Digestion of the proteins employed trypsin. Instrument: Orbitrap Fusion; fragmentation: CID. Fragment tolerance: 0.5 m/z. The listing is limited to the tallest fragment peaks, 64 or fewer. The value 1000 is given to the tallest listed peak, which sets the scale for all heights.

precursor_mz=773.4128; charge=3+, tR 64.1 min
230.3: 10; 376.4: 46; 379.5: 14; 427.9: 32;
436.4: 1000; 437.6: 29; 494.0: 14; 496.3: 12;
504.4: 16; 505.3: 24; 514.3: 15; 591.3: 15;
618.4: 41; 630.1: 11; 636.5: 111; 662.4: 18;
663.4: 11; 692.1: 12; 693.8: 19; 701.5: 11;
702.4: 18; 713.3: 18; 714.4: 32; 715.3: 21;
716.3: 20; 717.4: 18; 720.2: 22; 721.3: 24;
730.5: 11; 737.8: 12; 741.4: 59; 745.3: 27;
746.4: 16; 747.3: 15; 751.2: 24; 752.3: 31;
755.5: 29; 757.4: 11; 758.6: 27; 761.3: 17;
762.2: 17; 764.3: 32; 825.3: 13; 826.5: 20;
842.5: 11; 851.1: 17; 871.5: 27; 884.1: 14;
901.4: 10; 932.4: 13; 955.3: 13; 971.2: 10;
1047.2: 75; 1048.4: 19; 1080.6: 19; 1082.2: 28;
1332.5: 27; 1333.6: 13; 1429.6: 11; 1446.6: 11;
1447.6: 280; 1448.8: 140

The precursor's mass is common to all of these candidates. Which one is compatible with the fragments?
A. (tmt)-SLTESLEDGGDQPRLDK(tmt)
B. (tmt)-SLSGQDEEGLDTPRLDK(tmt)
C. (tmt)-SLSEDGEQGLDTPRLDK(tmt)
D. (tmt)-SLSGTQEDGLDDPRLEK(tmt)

D. The number of matched b and y ions is 3 for A, 4 for B, 4 for C and 15 for D.

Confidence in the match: 99%
Identified fragments: y(1) at 376.4, y(5)++ at 436.4, y(2) at 505.3, y(3) at 618.4, y(9)++ at 636.5, y(11)++ at 758.6, y(5) at 871.5, b(11) at 1332.5, b(11) iso1 at 1333.6, b(12) at 1447.6, b(12) iso1 at 1448.8